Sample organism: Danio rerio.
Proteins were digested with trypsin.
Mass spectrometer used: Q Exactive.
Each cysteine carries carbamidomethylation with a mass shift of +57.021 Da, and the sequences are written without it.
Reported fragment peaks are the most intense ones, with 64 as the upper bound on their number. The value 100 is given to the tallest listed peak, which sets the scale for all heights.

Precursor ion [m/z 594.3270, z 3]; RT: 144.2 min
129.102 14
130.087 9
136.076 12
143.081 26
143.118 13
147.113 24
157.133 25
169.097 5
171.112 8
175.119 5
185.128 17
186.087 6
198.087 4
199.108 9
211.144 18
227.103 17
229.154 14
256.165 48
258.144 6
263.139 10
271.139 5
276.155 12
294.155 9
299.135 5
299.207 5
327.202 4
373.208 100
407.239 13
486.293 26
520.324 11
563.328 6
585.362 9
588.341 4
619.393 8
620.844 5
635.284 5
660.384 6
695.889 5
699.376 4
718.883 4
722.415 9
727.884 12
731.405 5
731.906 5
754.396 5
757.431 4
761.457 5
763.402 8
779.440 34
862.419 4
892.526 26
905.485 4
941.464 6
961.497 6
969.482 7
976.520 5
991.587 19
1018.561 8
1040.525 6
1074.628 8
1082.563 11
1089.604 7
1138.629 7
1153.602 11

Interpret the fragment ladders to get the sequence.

For the precursor at m/z 594.3270 in charge state 3+, the neutral mass is 1779.959 Da.

Stepping through the y ions from the C-terminus, beginning from water plus a proton (19.018):
y1 147.113: +128.095 = K
y2 276.155: +129.042 = E
y3 373.208: +97.053 = P
y4 486.293: +113.085 = L/I
y5 585.362: +99.069 = V
y6 722.415: +137.053 = H
y7 779.440: +57.025 = G
y8 892.526: +113.086 = L/I
y9 991.587: +99.061 = V
y10 1138.629: +147.042 = M(+15.99)
From the last y ion to the intact peptide (MH+): 642.34 = unidentified residues

For the b series, read from the N-terminus and start from a proton (1.007):
b2 143.081: +142.074 = perhaps A + A
b3 256.165: +113.084 = L/I
b4 327.202: +71.037 = A

Joining the ladders at b 327.202 and y 1138.629: 316.14 = tentatively C(+57.02) + R, order unknown

What the steps support is [142.074]LA[316.14]M[Oxidation]VLGHVLPEK; they leave the rest open. Read L as L or I.

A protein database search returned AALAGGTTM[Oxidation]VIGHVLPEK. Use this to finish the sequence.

AA weighs 142.074, for the gap of 142.074.
GGTT weighs 316.138, for the gap of 316.14.
Total: 1779.955 Da calculated, 1779.959 Da from the precursor.

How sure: almost certain
Peak identities:
147.113 → y1
276.155 → y2
373.208 → y3
486.293 → y4
585.362 → y5
722.415 → y6
779.440 → y7
892.526 → y8
991.587 → y9
1138.629 → y10
699.376 → y13++
727.884 → y14++
763.402 → y15++
143.081 → b2
256.165 → b3
327.202 → b4
129.102 → y1-H2O
130.087 → y1-NH3
258.144 → y2-H2O
1074.628 → y10-CH4SO
695.889 → y14-CH4SO++
718.883 → y14-H2O++
731.405 → y15-CH4SO++
754.396 → y15-H2O++
299.207 → a4
143.118 → internal IG-CO
157.133 → internal AL-CO
171.112 → internal IG
185.128 → internal AL
186.087 → internal AGG
199.108 → internal PE-CO
211.144 → internal LP
227.103 → internal PE
294.155 → internal GHV
407.239 → internal VIGH
731.906 → y15-CH4SO++ M+1